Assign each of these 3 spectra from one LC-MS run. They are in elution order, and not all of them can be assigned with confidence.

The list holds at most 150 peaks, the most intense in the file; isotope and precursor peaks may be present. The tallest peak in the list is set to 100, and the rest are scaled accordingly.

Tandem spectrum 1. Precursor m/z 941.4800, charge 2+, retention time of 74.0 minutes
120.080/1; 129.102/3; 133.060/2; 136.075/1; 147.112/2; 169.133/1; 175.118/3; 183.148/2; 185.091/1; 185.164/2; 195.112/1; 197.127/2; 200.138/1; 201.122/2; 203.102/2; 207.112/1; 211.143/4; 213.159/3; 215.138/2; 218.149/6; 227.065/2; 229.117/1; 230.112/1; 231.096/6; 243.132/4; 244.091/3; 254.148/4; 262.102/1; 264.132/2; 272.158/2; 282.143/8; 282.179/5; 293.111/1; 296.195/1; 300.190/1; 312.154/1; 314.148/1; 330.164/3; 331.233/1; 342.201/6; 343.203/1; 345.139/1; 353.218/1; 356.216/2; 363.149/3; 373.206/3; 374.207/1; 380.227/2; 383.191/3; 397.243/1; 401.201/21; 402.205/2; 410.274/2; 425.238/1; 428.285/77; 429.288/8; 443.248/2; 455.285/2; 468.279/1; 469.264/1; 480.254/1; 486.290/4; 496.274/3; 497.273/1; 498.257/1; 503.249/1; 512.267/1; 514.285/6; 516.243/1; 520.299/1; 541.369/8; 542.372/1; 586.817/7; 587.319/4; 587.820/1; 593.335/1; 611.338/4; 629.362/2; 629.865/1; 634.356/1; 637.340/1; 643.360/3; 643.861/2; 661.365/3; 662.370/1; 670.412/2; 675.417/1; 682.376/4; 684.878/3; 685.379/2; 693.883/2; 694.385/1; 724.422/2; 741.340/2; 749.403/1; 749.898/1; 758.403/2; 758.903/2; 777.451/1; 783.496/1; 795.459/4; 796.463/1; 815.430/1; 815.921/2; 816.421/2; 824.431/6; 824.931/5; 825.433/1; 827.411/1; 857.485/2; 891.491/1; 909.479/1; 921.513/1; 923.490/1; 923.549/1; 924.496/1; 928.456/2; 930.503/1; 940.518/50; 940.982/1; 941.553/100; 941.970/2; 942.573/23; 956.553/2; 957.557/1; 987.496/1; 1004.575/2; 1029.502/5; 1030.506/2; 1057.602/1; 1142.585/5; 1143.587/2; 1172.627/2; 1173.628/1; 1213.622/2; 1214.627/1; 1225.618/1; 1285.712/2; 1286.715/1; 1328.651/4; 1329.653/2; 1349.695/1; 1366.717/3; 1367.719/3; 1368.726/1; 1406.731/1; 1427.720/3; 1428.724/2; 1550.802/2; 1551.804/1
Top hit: FSPPSPPGKPVVTDITEN
Confidence in the match: 0.90
Competing matches: none close
Annotated peaks: y(16) 2+ (824.431), y(16) 2+ isotope (824.931), y(2)-H2O (244.091), y(13) (1366.717), y(3) (363.149), y(13) isotope (1367.719), y(1) (133.060), y(16)-NH3 2+ (815.921), y(15) (1550.802), y(16)-NH3 2+ isotope (816.421), y(2) (262.102), y(16) 2+ 2nd isotope (825.433), F immonium (120.080), b(5) (516.243), y(13)-NH3 (1349.695), y(9) (987.496), y(3)-H2O (345.139), b(14) (1406.731), b(3)-H2O (314.148), y(15) isotope (1551.804), a(2) (207.112), y(13) 2nd isotope (1368.726), y(16)-H2O 2+ (815.430)

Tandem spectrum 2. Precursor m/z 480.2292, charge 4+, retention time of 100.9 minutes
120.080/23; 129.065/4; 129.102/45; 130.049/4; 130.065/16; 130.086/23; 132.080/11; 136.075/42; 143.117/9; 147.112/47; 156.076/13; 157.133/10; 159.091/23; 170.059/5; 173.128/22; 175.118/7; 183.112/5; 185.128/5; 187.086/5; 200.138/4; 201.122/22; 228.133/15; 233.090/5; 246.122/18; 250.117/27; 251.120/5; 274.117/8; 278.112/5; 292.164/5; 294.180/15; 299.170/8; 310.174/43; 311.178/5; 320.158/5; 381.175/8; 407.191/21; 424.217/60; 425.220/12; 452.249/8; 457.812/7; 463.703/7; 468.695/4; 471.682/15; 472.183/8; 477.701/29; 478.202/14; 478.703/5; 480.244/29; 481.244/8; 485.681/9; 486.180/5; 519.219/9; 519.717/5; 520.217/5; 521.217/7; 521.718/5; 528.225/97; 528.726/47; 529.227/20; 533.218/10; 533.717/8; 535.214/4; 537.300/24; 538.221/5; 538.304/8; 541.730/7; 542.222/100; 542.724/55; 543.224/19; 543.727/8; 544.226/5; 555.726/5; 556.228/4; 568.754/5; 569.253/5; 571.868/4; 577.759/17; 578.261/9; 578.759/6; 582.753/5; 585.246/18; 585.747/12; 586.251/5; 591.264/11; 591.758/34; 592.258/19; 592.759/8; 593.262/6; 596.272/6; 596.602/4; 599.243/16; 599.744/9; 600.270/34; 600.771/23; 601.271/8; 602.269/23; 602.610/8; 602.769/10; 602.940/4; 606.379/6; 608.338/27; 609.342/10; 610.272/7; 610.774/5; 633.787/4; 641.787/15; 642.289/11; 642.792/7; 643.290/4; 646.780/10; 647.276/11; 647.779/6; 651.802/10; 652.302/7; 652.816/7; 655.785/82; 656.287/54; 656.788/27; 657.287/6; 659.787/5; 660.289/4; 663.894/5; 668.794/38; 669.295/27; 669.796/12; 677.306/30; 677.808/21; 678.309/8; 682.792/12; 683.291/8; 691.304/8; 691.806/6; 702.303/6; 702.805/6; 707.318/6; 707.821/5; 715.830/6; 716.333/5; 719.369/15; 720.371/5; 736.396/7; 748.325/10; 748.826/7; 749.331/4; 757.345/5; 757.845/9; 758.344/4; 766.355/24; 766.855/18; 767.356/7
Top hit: LSWTQVSNEVQALNYK, carrying a calcium ion in place of two protons (+37.947 Da) at an undetermined site
Confidence in the match: 0.90
Competing matches: none close
Annotated peaks: y(3) (424.217), y(1) (147.112), y(1)-H2O (129.102), y(2) (310.174), Y immonium (136.075), y(5) (608.338), y(4) (537.300), y(13) 2+ (766.355), y(10) 2+ (602.269), y(1)-NH3 (130.086), W immonium (159.091), b(2) (201.122), a(2) (173.128), y(3)-NH3 (407.191), y(13) 2+ isotope (766.855), y(6)-NH3 (719.369), y(3) isotope (425.220), y(5) isotope (609.342), y(11) 2+ (651.802), y(10) 2+ isotope (602.769), y(13)-NH3 2+ (757.845), y(4) isotope (538.304), internal VQA (299.170), y(13) 2+ 2nd isotope (767.356), y(6) (736.396), y(11) 2+ isotope (652.302), y(12)-NH3 2+ (707.318), y(12) 2+ (715.830), y(2) isotope (311.178), b(2)-H2O (183.112), y(2)-H2O (292.164), y(13)-H2O 2+ (757.345), y(12) 2+ isotope (716.333), y(12)-NH3 2+ isotope (707.821), y(6)-NH3 isotope (720.371), y(13)-NH3 2+ isotope (758.344)

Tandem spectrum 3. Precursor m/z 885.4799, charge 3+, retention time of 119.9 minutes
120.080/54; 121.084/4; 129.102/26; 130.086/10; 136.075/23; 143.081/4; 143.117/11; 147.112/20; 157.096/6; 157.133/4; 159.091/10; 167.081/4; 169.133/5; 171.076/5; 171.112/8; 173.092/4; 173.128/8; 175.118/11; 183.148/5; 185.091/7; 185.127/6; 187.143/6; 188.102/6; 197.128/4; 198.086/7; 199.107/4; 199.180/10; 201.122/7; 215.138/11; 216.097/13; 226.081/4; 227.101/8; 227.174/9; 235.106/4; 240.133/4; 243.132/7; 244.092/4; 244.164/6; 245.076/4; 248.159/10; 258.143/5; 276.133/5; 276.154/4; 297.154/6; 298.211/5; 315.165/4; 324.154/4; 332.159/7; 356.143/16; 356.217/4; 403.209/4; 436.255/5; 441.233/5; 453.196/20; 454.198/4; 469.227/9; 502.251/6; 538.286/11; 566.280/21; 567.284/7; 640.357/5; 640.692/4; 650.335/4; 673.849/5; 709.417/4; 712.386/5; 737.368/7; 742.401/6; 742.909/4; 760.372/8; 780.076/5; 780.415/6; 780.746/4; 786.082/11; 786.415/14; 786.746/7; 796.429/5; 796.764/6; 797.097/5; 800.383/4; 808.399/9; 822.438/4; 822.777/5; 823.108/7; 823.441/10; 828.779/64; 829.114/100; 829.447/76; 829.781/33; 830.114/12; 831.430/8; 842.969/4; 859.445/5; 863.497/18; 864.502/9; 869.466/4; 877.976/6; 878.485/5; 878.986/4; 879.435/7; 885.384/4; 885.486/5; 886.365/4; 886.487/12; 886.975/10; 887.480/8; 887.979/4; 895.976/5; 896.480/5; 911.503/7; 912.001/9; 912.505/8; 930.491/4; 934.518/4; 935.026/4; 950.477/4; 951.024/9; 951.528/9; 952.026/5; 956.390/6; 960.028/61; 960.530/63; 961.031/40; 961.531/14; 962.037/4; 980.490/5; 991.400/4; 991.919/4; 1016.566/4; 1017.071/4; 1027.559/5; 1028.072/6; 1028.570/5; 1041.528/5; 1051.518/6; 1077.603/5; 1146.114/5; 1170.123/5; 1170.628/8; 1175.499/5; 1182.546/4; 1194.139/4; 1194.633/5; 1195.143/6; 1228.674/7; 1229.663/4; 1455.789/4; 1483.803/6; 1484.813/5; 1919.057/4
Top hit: not identified

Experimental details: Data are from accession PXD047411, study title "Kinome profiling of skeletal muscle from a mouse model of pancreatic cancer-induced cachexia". Species of origin: Mus musculus. Conditions of this sample: strain: C57BL/6J; material: quadriceps muscle; extract: multiplexed kinase inhibitor bead enrichment. The proteins underwent trypsin digestion. Tandem mass spectra were obtained on Q Exactive HF by means of HCD fragmentation.